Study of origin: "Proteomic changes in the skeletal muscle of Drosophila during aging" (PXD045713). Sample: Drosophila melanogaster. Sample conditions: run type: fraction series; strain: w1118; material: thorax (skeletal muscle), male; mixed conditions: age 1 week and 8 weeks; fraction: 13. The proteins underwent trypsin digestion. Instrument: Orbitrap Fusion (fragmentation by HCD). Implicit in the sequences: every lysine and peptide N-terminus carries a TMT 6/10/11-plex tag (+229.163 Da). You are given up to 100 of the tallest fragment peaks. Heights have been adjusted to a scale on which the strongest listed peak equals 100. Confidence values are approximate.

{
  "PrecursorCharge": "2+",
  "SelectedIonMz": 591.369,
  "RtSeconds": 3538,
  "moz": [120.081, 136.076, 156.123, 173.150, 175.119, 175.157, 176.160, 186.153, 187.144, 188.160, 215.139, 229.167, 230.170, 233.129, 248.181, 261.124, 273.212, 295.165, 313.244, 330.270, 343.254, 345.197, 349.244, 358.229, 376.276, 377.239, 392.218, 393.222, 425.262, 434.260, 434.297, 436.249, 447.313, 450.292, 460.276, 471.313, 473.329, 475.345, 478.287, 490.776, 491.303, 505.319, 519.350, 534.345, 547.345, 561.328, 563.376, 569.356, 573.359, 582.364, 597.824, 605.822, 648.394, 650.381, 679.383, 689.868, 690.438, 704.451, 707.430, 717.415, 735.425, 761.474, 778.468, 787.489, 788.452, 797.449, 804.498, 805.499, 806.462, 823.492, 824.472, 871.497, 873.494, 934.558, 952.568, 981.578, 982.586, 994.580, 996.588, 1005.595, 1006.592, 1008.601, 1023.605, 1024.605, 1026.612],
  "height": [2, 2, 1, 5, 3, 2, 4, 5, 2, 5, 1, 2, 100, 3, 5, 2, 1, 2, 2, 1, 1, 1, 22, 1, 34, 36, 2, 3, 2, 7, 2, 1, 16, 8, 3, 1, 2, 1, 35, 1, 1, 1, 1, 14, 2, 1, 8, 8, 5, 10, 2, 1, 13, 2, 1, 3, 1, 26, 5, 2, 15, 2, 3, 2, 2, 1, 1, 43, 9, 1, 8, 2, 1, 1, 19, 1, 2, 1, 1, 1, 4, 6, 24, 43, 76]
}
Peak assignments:
y1 +K	376.276
y2 +A	447.313
y3 +S	534.345
y5 +LG	704.451
y6 +T	805.499
b1 +F	377.239
b2 +T	478.287
b4 +LG	648.394
b5 +S	735.425
b6 +A	806.462
y6-H2O	787.489
b2-H2O	460.276
b3-H2O	573.359
b5-H2O	717.415
b6-H2O	788.452
a1	349.244
a2	450.292
a3	563.376
a5	707.430
a6	778.468
parent-H2O++	582.364
internal TL-CO	187.144
internal TL	215.139
immonium F	120.081
intact tag	230.170
First choice: FTLGSAK
Certainty: fairly confident, 95%
Lower-ranked matches: none close
Calculated mass: 1180.7222 Da; Intensity explained: 59%; Cleavages seen: 5 of 6; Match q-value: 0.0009; Taxon: Drosophila melanogaster; Precursor neutral mass: 1180.723 Da